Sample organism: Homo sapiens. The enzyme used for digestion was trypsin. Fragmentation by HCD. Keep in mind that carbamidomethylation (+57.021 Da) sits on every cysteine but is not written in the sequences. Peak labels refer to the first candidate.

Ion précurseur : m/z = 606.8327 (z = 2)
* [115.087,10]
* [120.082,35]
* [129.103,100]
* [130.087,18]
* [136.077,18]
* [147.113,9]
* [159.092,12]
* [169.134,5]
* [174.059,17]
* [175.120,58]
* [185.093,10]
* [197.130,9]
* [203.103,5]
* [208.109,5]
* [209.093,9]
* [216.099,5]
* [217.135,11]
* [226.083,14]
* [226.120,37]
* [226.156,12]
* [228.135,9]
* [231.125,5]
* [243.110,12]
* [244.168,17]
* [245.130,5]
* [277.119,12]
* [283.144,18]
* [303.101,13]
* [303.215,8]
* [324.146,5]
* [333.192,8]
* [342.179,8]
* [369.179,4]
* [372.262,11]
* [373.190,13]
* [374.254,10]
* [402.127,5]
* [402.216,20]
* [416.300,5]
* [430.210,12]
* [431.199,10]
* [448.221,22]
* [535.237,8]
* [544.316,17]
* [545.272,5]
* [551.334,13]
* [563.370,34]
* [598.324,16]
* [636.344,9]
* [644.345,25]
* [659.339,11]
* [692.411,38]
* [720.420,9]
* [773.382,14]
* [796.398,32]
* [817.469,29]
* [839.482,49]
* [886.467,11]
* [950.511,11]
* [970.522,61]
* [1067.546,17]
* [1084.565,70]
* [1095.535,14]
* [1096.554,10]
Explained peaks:
m/z 175.120: y1 +R
m/z 303.215: y2 +K
m/z 416.300: y3 +L
m/z 563.370: y4 +F
m/z 692.411: y5 +E
m/z 839.482: y6 +F
m/z 970.522: y7 +M
m/z 1084.565: y8 +N
m/z 1067.546: y8-NH3
m/z 226.120: b2-NH3
m/z 598.324: precursor-NH3^2+
m/z 120.082: imm. F
Likeliest peptide: KNMFEFLKR (0.99)
PTMs: none
Chemical formula: C56H89N15O13S
Monoisotopic mass: 1211.6485 Da
Error: +1.9 ppm
From protein: 7-alpha-hydroxycholest-4-en-3-one 12-alpha-hydroxylase (CYP8B1, Q9UNU6)
Observed mass: 1211.651 Da
Order not shown by the fragments: none